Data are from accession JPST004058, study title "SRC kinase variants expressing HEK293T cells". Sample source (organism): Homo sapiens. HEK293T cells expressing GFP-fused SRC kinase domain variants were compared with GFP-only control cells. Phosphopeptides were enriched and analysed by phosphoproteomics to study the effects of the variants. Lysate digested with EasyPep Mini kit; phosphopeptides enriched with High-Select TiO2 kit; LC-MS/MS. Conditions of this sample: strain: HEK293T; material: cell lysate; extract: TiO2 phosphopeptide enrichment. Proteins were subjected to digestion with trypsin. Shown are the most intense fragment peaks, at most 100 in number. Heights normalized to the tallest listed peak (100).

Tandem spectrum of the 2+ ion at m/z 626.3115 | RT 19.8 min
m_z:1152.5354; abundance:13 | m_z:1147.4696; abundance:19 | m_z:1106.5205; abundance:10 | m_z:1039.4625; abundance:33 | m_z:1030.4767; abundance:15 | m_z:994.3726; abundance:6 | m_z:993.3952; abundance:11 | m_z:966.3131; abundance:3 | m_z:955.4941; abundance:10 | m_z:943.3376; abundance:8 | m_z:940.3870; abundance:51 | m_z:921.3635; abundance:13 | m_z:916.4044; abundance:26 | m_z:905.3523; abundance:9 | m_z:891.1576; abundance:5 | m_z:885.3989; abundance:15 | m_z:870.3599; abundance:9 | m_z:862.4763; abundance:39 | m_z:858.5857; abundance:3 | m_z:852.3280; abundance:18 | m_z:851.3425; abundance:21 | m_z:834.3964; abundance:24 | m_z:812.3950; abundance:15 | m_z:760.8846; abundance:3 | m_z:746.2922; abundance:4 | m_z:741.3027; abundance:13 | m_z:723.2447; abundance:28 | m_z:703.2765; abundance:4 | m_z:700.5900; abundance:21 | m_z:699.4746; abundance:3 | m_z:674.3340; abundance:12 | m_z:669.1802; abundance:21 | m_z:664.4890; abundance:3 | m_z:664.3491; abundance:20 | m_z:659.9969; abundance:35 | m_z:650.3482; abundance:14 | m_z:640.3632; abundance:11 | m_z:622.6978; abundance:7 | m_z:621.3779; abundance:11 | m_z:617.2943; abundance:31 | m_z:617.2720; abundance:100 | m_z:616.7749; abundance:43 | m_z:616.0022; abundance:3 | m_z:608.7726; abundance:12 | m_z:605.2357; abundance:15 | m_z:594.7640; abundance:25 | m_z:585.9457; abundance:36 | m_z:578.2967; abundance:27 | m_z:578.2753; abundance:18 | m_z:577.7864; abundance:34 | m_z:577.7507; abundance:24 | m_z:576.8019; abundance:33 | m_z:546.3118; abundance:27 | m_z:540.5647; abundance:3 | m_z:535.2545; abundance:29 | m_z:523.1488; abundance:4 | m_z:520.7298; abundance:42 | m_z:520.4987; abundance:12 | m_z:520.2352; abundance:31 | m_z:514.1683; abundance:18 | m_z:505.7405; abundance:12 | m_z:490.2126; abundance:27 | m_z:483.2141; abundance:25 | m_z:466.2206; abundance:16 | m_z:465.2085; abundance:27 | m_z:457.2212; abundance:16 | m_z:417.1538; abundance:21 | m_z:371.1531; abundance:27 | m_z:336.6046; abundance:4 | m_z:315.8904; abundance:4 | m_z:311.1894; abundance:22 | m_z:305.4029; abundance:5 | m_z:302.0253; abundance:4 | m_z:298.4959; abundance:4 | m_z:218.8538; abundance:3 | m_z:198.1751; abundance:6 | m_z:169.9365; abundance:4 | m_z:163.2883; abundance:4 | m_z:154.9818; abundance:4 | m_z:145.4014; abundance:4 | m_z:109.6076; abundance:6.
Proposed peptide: VLVAQHDVY[+79.9663]K
Est. probability: 98%
Close rivals: n/a
Molecular formula: C54H87N14O18P
Calculated mass: 1250.6060 Da
Explained intensity: 20%
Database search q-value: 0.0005
Taxon: Homo sapiens
Marked peaks:
y5++	371.1531
y8++	520.2352
prec-H2O++	617.2943
y5	741.3027
y6-H2O	851.3425
y6-NH3	852.3280
b8	862.4763
y7	940.3870
y8	1039.4625
y9	1152.5354